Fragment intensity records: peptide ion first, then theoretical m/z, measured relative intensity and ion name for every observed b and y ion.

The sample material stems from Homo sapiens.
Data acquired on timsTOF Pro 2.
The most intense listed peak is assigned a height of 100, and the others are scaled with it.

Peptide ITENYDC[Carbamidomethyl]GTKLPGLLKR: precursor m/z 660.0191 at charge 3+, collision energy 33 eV
513.345:100 [y9^2] 1054.415:78 [b9] 882.459:69 [y15^2]
1357.762:55 [y12] 817.938:52 [y14^2] 679.385:46 [y12^2]
1082.704:43 [y10] 932.983:37 [y16^2] 541.856:35 [y10^2]
683.456:31 [y6] 1182.510:29 [b10] 621.871:26 [y11^2]
760.916:24 [y13^2] 796.540:11 [y7]

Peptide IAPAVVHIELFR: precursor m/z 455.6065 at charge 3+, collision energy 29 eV
542.319:100 [y9^2] 407.732:78 [y6^2] 814.457:78 [y6]
677.398:71 [y5] 1012.594:34 [y8] 506.801:32 [y8^2]
564.314:26 [y4] 913.525:26 [y7] 435.271:13 [y3]
1083.631:13 [y9]

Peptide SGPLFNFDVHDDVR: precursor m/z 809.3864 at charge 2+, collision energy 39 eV
740.369:100 [y6] 878.404:86 [b8] 1344.585:63 [b12]
1116.507:57 [y9] 1002.464:49 [y8] 504.241:47 [y4]
1263.575:46 [y10] 977.473:37 [b9] 274.187:21 [y2]
355.198:14 [b4] 616.309:14 [b6] 641.300:14 [y5]
1376.659:14 [y11]

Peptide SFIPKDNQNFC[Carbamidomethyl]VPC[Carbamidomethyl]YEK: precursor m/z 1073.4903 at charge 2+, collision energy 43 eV
348.192:100 [b3] 439.219:93 [y3] 1458.614:71 [y11]
1547.731:60 [b13] 696.302:56 [y5] 1450.678:51 [b12]
795.371:49 [y6] 1216.513:47 [y9] 930.468:27 [b8]

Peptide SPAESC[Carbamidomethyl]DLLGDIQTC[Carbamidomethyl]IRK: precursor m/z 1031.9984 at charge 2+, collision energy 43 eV
677.376:100 [y5] 973.430:59 [b9] 1033.546:30 [y8]
918.519:29 [y7] 1090.567:29 [y9] 747.261:27 [b7]

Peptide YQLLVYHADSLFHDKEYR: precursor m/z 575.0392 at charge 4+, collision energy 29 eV
467.225:100 [y3] 292.129:93 [b2] 459.248:93 [b7^2]
338.182:75 [y2] 497.741:73 [y7^2] 840.892:61 [y13^2]
946.968:59 [y15^2] 890.426:58 [y14^2] 595.320:54 [y4]
759.360:46 [y12^2] 994.474:41 [y7] 1380.654:41 [y11]
1194.590:36 [y9] 847.406:35 [y6] 655.312:33 [y10^2]
710.347:31 [y5] 1107.558:28 [y8] 690.831:27 [y11^2]
424.206:24 [y6^2] 597.799:13 [y9^2]